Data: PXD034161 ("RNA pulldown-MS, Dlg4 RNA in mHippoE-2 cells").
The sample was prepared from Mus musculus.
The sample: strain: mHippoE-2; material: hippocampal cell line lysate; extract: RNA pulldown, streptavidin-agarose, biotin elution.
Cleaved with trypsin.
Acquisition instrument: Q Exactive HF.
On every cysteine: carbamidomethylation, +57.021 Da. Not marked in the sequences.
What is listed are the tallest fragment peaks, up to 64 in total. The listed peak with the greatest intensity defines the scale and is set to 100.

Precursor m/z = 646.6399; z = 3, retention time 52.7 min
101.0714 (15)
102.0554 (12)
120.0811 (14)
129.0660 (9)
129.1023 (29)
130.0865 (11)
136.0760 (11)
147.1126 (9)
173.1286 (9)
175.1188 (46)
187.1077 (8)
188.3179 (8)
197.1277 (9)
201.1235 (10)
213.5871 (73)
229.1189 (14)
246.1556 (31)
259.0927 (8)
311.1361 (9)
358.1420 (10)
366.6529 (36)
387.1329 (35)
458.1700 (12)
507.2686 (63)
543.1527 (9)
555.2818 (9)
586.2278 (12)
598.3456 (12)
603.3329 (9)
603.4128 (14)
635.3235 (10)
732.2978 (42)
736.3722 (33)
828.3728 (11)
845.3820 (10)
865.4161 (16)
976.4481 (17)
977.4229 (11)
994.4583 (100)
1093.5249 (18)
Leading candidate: EQM[Oxidation]AQQLVEETQGFQR, probability 0.99
Molecular formula: C80H128N24O30S | Calculated mass: 1936.8949 Da | Explained intensity: 60% | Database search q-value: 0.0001 | Source protein: Plectin (Plec, Q9QXS1) | Protein positions: 2496-2511
Peaks accounted for:
* 101.07 = imm Q
* 102.06 = a1
* 120.08 = imm F
* 175.12 = y1
* 201.12 = int VE-CO
* 229.12 = int VE
* 259.09 = int EE
* 387.13 = b3-H2O
* 458.17 = b4-H2O
* 507.27 = y4
* 586.23 = b5-H2O
* 635.32 = y5
* 732.30 = b6
* 736.37 = y6
* 845.38 = b7
* 865.42 = y7
* 976.45 = y8-H2O
* 977.42 = y8-NH3
* 994.46 = y8
* 1093.52 = y9